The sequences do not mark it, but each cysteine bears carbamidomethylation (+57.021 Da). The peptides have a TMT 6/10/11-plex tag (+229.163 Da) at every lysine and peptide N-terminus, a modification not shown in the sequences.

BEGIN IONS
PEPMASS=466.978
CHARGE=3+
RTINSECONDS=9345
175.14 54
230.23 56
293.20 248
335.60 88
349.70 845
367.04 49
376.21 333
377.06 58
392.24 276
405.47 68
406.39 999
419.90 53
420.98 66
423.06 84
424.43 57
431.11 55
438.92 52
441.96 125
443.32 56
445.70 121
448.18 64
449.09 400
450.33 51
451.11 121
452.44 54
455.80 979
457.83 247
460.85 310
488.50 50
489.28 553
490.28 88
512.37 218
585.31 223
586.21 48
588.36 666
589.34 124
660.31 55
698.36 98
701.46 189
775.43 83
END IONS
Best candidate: FAHLIVLK
Estimated confidence: very strong
Modifications: only the fixed ones; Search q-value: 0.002; Observed mass: 1397.912 Da; Specificity: one end was not made by the enzyme
Fragment annotation: b5^2 at 406.39; b6^2 at 455.80; b4^2 at 349.70; y3 at 588.36; y2 at 489.28; y1 at 376.21; p-18^3 at 460.85; b3^2 at 293.20; b3 at 585.31; y4 at 701.46; y3 isotope at 589.34; b4 at 698.36; y2 isotope at 490.28; b2 at 448.18; b3 isotope at 586.21

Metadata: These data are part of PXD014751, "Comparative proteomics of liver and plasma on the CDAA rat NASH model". Sample species: Rattus norvegicus. Sample conditions: strain: Han Wistar (RjHan:WI); time: 12 weeks on diet; diet: CDAA and CSAA animals mixed in one TMT plex. Enzymatic digestion was performed using trypsin. The instrument in this experiment was Orbitrap Fusion Lumos; ions were fragmented by CID. Low-resolution MS/MS; allow 0.5 m/z on fragment masses.